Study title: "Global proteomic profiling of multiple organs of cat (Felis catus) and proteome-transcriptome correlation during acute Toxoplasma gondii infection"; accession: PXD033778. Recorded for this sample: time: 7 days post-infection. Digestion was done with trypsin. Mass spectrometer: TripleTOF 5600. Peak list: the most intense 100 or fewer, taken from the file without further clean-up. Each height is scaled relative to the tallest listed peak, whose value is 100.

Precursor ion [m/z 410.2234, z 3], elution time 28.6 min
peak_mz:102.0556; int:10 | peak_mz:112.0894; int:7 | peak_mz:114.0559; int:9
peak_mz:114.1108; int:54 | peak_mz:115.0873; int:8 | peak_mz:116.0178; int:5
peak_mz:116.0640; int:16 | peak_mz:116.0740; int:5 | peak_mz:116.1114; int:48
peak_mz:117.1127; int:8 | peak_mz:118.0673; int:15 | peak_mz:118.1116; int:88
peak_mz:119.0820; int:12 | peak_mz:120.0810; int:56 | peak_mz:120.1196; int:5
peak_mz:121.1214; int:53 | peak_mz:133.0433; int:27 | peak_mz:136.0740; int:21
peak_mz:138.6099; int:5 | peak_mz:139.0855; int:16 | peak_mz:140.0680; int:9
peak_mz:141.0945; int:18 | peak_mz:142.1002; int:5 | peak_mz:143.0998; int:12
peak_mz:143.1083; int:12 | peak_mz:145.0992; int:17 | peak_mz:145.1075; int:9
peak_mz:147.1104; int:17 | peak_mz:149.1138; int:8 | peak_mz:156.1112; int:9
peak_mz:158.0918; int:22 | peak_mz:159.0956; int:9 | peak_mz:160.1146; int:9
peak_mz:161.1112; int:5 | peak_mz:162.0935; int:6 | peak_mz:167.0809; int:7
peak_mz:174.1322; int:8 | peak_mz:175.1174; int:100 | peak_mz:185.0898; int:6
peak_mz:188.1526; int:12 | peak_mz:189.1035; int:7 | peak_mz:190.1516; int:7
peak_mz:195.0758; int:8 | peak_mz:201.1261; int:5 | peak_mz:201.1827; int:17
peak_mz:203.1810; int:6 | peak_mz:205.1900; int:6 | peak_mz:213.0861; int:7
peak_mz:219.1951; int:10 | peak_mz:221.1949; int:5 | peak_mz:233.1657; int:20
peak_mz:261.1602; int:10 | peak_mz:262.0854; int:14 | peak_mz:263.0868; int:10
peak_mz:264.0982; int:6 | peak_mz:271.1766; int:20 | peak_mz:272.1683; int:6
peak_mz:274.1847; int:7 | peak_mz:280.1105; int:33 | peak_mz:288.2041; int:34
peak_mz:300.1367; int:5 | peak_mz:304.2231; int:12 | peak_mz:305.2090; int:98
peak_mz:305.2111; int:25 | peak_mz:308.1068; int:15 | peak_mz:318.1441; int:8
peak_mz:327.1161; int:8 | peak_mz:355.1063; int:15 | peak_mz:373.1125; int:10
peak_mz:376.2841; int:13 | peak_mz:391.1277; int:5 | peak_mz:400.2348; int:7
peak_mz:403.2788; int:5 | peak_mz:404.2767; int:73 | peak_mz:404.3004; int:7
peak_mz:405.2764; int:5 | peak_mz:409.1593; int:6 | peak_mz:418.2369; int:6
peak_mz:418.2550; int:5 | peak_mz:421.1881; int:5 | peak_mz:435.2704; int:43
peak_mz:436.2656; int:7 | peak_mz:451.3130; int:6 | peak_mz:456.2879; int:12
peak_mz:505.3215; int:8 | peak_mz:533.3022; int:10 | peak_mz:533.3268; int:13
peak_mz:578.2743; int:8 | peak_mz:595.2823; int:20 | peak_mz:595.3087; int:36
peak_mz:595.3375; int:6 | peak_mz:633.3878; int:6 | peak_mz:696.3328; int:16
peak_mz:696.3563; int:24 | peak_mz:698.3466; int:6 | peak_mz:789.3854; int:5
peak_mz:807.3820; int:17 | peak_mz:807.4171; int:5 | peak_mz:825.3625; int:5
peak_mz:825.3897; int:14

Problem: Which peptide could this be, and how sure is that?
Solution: (+304.21)-VETC(+57.02)FLR
Certainty: 0.99
Not ruled out: n/a

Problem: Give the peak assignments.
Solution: imm(E) at 102.0556; reporter at 114.1108; reporter at 116.1114; reporter at 117.1127; reporter at 118.1116; reporter at 120.1196; reporter at 121.1214; imm(C(cam)) at 133.0433; y1-NH3+ at 158.0918; y1+ at 175.1174; y2-NH3+ at 271.1766; y2+ at 288.2041; intact tag at 305.2111; a1+ at 376.2841; int. ETC(+57.02) at 391.1277; b1+ at 404.2767; b1+ 13C at 405.2764; y3-NH3+ at 418.2369; int. C(+57.02)FL at 421.1881; y3+ at 435.2704; a2+ at 505.3215; b2+ at 533.3268; y4-NH3+ at 578.2743; y4+ at 595.3087; y5+ at 696.3563; y6-H2O+ at 807.3820; y6+ at 825.3897